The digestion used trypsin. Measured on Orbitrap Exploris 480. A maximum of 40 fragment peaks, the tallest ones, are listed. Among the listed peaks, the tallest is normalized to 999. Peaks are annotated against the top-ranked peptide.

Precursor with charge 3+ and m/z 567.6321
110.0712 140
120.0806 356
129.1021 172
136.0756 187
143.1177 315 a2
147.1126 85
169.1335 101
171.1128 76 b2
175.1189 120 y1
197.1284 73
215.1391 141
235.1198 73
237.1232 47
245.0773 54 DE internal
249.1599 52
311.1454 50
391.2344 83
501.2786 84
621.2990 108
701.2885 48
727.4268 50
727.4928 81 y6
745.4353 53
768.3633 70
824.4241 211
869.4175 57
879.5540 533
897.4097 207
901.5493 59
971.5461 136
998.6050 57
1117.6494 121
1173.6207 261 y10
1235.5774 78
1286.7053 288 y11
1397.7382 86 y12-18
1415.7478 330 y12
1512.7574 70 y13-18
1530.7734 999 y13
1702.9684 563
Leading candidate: GIDELSDEDRLIVAR 99%
PTMs: none | Elemental formula: C71H121N21O27 | Calculated monoisotopic mass: 1699.8741 Da | Error: +0.2 ppm | Bond coverage: 6 of 14 | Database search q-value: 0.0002 | Cleavage: one end was not made by the enzyme